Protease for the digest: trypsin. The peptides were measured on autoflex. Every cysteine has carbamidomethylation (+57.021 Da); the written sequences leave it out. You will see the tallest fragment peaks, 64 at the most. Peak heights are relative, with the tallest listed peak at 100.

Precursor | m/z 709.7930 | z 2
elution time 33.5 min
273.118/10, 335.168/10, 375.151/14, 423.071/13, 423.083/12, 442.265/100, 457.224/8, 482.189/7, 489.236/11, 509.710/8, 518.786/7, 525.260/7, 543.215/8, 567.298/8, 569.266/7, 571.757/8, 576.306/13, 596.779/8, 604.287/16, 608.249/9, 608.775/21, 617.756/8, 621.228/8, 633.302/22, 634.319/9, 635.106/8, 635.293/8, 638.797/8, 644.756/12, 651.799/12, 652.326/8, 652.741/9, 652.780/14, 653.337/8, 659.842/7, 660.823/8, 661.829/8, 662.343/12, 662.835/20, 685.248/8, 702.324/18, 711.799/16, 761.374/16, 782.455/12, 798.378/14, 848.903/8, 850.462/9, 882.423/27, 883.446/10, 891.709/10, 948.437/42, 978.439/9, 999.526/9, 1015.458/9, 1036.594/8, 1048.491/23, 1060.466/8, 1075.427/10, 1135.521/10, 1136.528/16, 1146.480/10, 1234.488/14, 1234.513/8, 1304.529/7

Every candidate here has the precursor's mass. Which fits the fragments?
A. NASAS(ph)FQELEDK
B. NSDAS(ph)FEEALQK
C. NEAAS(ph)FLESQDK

Answer A: NASAS(ph)FQELEDK.

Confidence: 0.99
Peak labels: 273.12 b3, 489.24 y8-H3PO4++, 608.25 y10-H2O++, 633.30 y5, 652.78 y11++, 761.37 y6, 1048.49 y9-H3PO4, 1075.43 y8, 1135.52 y10-H3PO4, 1146.48 y9, 1304.53 y11